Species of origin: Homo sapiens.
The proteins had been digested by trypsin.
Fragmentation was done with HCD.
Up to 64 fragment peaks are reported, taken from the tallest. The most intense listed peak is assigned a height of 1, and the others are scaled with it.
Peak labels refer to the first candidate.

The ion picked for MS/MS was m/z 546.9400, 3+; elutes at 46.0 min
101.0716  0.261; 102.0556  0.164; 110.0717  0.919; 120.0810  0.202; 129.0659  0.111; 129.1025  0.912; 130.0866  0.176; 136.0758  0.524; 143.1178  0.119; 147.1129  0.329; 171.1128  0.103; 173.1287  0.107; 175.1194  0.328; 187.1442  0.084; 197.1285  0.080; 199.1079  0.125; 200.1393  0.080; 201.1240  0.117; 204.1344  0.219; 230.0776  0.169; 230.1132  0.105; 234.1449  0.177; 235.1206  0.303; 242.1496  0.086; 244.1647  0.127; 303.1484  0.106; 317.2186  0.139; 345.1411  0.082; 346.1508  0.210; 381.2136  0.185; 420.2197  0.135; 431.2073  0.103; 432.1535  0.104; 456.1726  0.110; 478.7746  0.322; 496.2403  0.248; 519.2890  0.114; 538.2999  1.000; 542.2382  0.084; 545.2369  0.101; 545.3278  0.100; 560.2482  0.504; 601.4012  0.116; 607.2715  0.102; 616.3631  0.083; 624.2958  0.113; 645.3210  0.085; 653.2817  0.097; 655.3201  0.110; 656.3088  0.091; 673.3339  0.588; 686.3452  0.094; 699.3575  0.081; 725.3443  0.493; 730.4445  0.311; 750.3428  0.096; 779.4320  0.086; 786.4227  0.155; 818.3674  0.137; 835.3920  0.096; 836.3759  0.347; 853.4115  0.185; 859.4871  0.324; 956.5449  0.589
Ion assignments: {"101.0716": "immonium Q", "102.0556": "immonium E", "120.0810": "immonium F", "129.1025": "y1-H2O", "130.0866": "y1-NH3", "147.1129": "y1", "234.1449": "y2", "303.1484": "b2", "345.1411": "internal TQD", "381.2136": "y3", "431.2073": "b3", "496.2403": "y4", "542.2382": "b4-H2O", "560.2482": "b4", "607.2715": "y5-NH3", "624.2958": "y5", "655.3201": "b5-H2O", "656.3088": "b5-NH3", "673.3339": "b5", "725.3443": "y6", "786.4227": "b6", "835.3920": "y7-H2O", "836.3759": "y7-NH3", "853.4115": "y7"}
Best match: [Carbamyl]-KMQELLQTQDFSK [90%]
Modifications: carbamylation on the N-terminus
Formula: C70H115N19O24S
Calculated monoisotopic mass: 1637.8083 Da
Explained intensity: 42%
Protein: EH domain-containing protein 1 (EHD1, Q9H4M9)
Protein positions: 358-370
Organism: Homo sapiens
Precursor neutral mass: 1637.798 Da
Order taken from the database: K1-M2